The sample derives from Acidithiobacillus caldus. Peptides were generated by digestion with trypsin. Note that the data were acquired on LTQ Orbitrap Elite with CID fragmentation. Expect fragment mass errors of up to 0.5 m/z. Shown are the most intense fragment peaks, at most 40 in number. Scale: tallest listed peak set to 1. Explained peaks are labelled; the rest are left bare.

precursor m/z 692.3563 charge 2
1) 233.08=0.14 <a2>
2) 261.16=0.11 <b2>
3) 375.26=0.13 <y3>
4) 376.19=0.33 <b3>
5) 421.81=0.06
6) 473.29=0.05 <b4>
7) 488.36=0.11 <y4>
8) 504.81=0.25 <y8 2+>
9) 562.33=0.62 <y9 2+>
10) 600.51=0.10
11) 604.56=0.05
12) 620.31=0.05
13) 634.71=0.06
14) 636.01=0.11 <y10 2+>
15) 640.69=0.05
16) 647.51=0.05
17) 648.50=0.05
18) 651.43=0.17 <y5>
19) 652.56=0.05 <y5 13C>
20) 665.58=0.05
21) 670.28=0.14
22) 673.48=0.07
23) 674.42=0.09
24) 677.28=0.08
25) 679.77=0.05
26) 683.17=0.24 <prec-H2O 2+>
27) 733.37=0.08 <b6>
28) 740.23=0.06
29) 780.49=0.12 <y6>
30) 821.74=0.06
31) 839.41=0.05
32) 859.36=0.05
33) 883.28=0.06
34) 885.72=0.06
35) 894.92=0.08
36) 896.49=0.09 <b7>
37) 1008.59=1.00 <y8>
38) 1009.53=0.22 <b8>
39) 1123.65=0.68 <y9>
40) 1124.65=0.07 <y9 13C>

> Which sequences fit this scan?
IFDPMEYLSLR (confidence 99%)

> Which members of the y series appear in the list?
y3, y4, y5, y6, y8, y9 and y10.